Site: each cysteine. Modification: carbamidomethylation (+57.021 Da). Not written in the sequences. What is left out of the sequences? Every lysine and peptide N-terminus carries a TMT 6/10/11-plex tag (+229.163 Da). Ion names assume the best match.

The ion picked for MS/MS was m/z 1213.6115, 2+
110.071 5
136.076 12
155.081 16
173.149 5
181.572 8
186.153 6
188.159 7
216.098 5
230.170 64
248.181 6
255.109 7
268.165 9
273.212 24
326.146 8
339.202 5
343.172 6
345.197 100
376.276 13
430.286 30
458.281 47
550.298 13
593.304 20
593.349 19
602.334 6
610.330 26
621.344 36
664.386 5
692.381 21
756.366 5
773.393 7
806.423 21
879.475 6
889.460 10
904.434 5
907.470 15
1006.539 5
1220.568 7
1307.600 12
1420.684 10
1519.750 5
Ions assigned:
343.172: y3
610.330: y6
773.393: y7
904.434: y8
1220.568: y12
1307.600: y13
1420.684: y14
1519.750: y15
345.197: b1
458.281: b2
621.344: b3
692.381: b4
806.423: b5
907.470: b6
1006.539: b7
255.109: y2-NH3
326.146: y3-NH3
593.304: y6-NH3
756.366: y7-NH3
889.460: b6-H2O
430.286: a2
593.349: a3
664.386: a4
879.475: a6
155.081: PG internal
216.098: NT internal
268.165: PGI internal
339.202: PGIA internal
136.076: immonium Y
230.170: whole tag
ID: DLYANTVLSGGTTMYPGIAD(-18.01)R (40%) or DLYANTVLSGGTTMYPGLAD(-18.01)R (40%)

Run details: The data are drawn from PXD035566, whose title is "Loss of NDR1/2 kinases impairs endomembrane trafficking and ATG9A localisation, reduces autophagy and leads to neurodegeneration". The sample was prepared from Mus musculus. The protease here was trypsin. Fragmentation by HCD; spectra measured on Orbitrap Eclipse.